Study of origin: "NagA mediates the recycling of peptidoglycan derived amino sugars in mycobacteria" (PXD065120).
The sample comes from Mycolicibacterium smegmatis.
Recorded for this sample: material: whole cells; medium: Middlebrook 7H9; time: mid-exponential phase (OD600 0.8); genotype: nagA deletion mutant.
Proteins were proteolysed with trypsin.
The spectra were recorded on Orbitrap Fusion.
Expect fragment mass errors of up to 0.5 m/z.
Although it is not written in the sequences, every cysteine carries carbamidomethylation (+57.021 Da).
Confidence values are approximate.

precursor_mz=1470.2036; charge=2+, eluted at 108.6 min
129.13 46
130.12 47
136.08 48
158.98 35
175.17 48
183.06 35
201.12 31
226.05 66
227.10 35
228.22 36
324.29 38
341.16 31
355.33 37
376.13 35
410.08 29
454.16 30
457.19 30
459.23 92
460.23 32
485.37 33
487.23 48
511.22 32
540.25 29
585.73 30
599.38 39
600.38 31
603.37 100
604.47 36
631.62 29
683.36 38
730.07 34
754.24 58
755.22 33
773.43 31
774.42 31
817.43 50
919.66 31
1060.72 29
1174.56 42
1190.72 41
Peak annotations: y1 at 175.17, y5 at 631.62, y6 at 817.43, y9 at 1174.56, b2 at 226.05, b3 at 341.16, y2-H2O at 228.22, b4-NH3 at 487.23, imm(Y) at 136.08, imm(W) at 158.98
Best hit: QPDYLTAFAGLWASEDLEDWKAWAR [good, 90%]
Modified residues: none
Formula: C137H191N33O40
Matched intensity: 27%
Bonds covered: 6 of 24
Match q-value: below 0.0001
Protein match: PgPepO oligopeptidase Metallo peptidase MEROPS family M13 (MSMEI_0227, I7FCS2)
Position in protein: 270-294